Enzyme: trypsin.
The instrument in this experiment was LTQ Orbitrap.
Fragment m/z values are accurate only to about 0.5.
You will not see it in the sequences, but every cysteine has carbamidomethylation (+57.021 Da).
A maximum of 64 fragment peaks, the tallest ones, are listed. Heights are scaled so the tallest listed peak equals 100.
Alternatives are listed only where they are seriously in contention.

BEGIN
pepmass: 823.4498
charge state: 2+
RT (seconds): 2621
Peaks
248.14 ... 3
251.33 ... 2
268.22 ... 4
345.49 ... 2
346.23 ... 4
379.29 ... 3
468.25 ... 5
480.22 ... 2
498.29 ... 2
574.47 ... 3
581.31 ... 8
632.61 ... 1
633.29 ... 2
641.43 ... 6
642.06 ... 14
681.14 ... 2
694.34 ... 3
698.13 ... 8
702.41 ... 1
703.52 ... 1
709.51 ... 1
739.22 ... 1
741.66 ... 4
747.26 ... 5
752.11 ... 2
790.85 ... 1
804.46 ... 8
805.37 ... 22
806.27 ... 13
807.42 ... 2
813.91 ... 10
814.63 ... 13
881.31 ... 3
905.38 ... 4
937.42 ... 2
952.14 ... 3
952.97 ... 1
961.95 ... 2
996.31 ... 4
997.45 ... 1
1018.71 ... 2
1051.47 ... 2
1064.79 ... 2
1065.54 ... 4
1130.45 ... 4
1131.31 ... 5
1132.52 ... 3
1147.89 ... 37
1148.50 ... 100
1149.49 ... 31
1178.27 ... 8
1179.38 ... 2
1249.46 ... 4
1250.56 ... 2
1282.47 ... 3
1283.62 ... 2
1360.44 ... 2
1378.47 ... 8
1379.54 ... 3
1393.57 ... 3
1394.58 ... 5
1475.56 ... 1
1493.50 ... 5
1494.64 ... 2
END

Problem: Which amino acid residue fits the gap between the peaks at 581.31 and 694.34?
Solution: A gap of 113.03 fits leucine or isoleucine (L/I), residue mass 113.08.

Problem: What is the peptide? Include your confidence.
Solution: YSLK[Label:13C(6)]PNDQILAEDK[Label:13C(6)] (secure, 99%)

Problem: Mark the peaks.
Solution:
268.22: y2
346.23: b3-H2O
468.25: y4
480.22: b4-H2O
581.31: y5
642.06: y11^2+
694.34: y6
804.46: y7-H2O
805.37: y7-NH3
814.63: precursor-H2O^2+
1065.54: b9
1130.45: y10-H2O
1131.31: y10-NH3
1148.50: y10
1149.49: y10 isotope
1178.27: b10
1179.38: b10 isotope
1249.46: b11
1250.56: b11 isotope
1282.47: y11
1283.62: y11 isotope
1378.47: b12
1379.54: b12 isotope
1493.50: b13
1494.64: b13 isotope

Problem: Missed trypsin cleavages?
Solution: None were missed.

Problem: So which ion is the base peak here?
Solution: At m/z 1148.50: y10, corresponding to the last 10 residues (PNDQILAEDK), charge 1+.

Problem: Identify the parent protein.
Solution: Adenosine kinase (Adk, P55264), residues 47 to 60.